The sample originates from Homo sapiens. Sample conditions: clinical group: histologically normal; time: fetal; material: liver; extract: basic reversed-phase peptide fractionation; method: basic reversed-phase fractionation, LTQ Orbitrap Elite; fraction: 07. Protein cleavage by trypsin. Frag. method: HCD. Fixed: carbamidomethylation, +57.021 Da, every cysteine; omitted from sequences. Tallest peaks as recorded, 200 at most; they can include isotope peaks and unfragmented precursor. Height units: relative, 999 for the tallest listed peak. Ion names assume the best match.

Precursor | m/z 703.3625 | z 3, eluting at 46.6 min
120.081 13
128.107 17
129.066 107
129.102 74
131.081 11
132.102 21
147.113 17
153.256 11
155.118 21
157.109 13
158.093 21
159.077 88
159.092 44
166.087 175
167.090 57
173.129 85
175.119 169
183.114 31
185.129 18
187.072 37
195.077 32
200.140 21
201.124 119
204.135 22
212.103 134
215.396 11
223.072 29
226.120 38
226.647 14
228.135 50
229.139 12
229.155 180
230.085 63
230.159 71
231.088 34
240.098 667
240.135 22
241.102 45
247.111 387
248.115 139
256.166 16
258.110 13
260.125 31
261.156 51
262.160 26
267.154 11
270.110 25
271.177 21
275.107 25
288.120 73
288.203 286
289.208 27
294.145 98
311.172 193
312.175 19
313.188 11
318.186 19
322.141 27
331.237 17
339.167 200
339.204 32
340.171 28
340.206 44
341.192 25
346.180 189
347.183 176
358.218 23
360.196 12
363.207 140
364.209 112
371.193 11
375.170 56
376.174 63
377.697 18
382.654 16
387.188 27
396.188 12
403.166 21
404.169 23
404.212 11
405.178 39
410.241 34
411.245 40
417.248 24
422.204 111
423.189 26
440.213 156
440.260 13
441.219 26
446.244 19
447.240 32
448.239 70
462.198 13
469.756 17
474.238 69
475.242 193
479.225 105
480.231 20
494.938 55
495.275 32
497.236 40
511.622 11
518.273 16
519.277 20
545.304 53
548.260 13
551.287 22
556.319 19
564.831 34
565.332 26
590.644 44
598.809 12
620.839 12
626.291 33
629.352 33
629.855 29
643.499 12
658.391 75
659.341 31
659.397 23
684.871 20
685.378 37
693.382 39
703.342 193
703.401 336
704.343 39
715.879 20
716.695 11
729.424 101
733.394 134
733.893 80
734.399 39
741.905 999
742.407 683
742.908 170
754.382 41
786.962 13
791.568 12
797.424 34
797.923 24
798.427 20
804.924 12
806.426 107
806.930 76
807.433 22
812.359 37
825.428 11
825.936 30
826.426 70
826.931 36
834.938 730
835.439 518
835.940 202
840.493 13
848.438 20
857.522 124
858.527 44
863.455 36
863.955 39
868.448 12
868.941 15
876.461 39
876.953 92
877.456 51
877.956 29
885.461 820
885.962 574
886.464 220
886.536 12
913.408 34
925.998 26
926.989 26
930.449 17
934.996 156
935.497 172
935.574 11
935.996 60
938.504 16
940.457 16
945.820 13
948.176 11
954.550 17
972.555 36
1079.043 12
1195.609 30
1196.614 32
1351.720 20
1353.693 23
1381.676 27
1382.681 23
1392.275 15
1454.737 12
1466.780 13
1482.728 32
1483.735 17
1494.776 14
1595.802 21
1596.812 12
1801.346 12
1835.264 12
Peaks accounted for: 175.119 y1 +R, 288.203 y2 +L, 417.248 y3 +E, 545.304 y4 +Q, 658.391 y5 +L, 729.424 y6 +A, 857.522 y7 +K, 972.555 y8 +D, 564.831 y9++ +R, 629.352 y10++ +E, 693.382 y11++ +Q, 741.905 y12++ +P, 806.426 y13++ +E, 834.938 y14++ +G, 885.461 y15++ +T, 590.644 y15+++, 934.996 y16++ +V, 240.098 b2 +(-17.03)-QQ, 339.167 b3 +V, 440.213 b4 +T, 497.236 b5 +G, 626.291 b11++, 157.109 y1-H2O, 158.093 y1-NH3, 271.177 y2-NH3, 840.493 y7-NH3, 954.550 y8-H2O, 556.319 y9-NH3++, 620.839 y10-NH3++, 684.871 y11-NH3++, 733.394 y12-NH3++, 797.424 y13-H2O++, 825.936 y14-H2O++, 826.426 y14-NH3++, 876.461 y15-H2O++, 876.953 y15-NH3++, 925.998 y16-H2O++, 223.072 b2-NH3, 322.141 b3-NH3, 422.204 b4-H2O, 423.189 b4-NH3, 479.225 b5-H2O, 212.103 a2, 311.172 a3, 131.081 internal TG-CO, 159.077 internal TG, 173.129 internal VT-CO, 183.114 internal VT-H2O, 185.129 internal AL, 187.072 internal GE, 200.140 internal KA, 201.124 internal VT, 226.120 internal PQ, 228.135 internal QV, 258.110 internal QE, 270.110 internal TGE-H2O, 288.120 internal TGE, 313.188 internal ALQ, 371.193 internal LQE, 387.188 internal VTGE, 754.382 internal PQERDK, 229.139 internal QV M+1, 241.102 b2 M+1, 289.208 y2 M+1, 312.175 a3 M+1, 340.171 b3 M+1, 441.219 b4 M+1, 480.231 b5-H2O M+1, 565.332 y9++ M+1, 629.855 y10++ M+1, 659.397 y5 M+1, 733.893 y12-NH3++ M+1, 734.399 y12-NH3++ M+2, 742.407 y12++ M+1, 742.908 y12++ M+2, 797.923 y13-H2O++ M+1, 798.427 y13-H2O++ M+2, 806.930 y13++ M+1, 807.433 y13++ M+2, 826.931 y14-NH3++ M+1, 835.439 y14++ M+1, 835.940 y14++ M+2, 858.527 y7 M+1, 877.456 y15-NH3++ M+1, 877.956 y15-NH3++ M+2, 885.962 y15++ M+1, 886.464 y15++ M+2, 935.497 y16++ M+1, 935.996 y16++ M+2
Top hit: (-17.03)-QQVTGEPQERDKALQELR
Certainty: very strong, 99%
Matched intensity: 67%; Cleavages seen: 16 of 17; Protein match: Alpha-hemoglobin-stabilizing protein (AHSP, Q9NZD4); Neutral mass: 2107.066 Da; Order not shown by the fragments: Q1-Q2